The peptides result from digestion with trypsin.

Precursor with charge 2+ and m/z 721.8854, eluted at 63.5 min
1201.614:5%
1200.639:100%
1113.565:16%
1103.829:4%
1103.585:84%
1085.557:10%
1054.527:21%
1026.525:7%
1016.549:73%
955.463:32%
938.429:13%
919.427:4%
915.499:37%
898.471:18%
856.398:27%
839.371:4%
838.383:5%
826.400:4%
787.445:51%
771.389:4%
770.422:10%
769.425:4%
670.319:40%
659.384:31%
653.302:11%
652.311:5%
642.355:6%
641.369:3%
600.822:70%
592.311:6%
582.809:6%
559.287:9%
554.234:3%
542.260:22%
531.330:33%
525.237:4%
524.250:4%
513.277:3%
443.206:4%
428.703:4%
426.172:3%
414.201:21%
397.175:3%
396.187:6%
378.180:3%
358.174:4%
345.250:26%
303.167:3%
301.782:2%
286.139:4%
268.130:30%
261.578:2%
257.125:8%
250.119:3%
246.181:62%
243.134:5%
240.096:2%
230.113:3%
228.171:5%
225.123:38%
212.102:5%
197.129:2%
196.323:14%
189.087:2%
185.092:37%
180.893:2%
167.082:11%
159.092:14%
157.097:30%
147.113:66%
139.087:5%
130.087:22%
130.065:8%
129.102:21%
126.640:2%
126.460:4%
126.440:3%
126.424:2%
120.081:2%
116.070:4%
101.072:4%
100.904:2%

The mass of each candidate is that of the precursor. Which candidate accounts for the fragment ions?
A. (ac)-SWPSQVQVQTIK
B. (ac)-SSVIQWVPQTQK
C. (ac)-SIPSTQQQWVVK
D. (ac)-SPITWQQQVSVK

C, namely (ac)-SIPSTQQQWVVK. Looking at matched b and y ions, we get 1 for A, 1 for B, 12 for C and 3 for D.

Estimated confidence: 99%
Peak annotations: 147.113 y1, 246.181 y2, 345.250 y3, 531.330 y4, 659.384 y5, 787.445 y6, 915.499 y7, 1016.549 y8, 1103.585 y9, 1200.639 y10, 600.822 y10++, 243.134 b2, 129.102 y1-H2O, 130.087 y1-NH3, 228.171 y2-H2O, 642.355 y5-NH3, 770.422 y6-NH3, 898.471 y7-NH3, 592.311 y10-NH3++, 225.123 b2-H2O, 157.097 internal-PS-CO, 167.082 internal-PS-H2O, 185.092 internal-PS, 189.087 internal-ST, 212.102 internal-TQ-H2O, 230.113 internal-TQ, 257.125 internal-QQ, 268.130 internal-PST-H2O, 286.139 internal-PST, 358.174 internal-TQQ, 414.201 internal-PSTQ, 443.206 internal-QQW, 542.260 internal-PSTQQ, 670.319 internal-PSTQQQ, 101.072 immonium Q, 159.092 immonium W